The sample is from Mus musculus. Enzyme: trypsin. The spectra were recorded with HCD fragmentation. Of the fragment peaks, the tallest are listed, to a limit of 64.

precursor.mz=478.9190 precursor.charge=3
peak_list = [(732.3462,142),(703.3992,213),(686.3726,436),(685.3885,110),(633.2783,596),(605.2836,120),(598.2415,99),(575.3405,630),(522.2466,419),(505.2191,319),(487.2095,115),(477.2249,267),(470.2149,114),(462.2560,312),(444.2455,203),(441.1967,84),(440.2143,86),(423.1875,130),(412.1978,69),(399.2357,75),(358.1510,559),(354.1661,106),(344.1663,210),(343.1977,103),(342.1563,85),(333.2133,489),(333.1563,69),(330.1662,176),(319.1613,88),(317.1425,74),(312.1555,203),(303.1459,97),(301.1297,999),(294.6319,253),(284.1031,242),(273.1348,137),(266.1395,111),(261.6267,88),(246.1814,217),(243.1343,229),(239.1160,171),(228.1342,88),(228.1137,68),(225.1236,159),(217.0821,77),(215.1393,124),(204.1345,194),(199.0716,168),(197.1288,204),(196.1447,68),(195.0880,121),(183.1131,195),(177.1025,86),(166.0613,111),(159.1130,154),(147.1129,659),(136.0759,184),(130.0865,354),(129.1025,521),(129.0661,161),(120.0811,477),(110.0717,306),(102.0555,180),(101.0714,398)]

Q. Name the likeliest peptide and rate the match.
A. YHGFQVQLESVK
Confidence: 99%

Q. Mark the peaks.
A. 101.07 [imm Q], 102.06 [imm E], 110.07 [imm H], 120.08 [imm F], 129.10 [y1-H2O], 130.09 [y1-NH3], 136.08 [imm Y], 147.11 [y1], 195.09 [int HG], 199.07 [int ES-H2O], 215.14 [int LE-CO], 217.08 [int ES], 225.12 [int LE-H2O], 228.13 [int QV], 243.13 [int LE], 246.18 [y2], 273.13 [a2], 301.13 [b2], 312.16 [int LES-H2O], 317.14 [b5++], 330.17 [int LES], 333.16 [int GFQ], 333.21 [y3], 342.16 [int HGF], 343.20 [y6-H2O++], 358.15 [b3], 444.25 [y4-H2O], 462.26 [y4], 470.21 [int HGFQ], 477.22 [a4], 487.21 [b4-H2O], 505.22 [b4], 575.34 [y5], 605.28 [a5], 633.28 [b5], 685.39 [y6-H2O], 686.37 [y6-NH3], 703.40 [y6], 732.35 [b6]